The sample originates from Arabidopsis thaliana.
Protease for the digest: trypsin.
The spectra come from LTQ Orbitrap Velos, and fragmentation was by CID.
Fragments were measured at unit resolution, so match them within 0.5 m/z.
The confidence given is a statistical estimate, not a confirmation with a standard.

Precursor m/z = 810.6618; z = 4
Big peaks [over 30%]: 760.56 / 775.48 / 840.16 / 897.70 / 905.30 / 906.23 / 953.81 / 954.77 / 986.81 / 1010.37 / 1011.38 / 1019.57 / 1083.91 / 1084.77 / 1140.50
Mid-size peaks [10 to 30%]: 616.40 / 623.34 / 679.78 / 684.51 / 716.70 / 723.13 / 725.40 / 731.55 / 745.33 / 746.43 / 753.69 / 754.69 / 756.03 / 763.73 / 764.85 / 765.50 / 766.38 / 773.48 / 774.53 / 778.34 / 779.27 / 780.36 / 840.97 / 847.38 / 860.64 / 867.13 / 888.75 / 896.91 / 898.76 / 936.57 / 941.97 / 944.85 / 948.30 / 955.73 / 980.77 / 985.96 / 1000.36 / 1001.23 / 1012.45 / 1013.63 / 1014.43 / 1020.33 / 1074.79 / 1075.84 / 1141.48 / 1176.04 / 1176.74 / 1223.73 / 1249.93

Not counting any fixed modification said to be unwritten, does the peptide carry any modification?
Nope.

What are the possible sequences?
ALVDENTFAIFIINPHNPNGNTYSEAHLK
Confidence: 99%

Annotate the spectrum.
y6: 684.51
b7-18: 725.40
y20^3: 760.56
y15^2: 840.16
y7: 847.38
y16^2: 896.91
y17^2: 953.81
y18^2: 1010.37
y27^3: 1019.57
y19^2: 1083.91
y20^2: 1140.50

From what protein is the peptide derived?
Cystine lyase CORI3 (CORI3, Q9SUR6), residues 168 to 196; number of other genes with the same peptide: 1.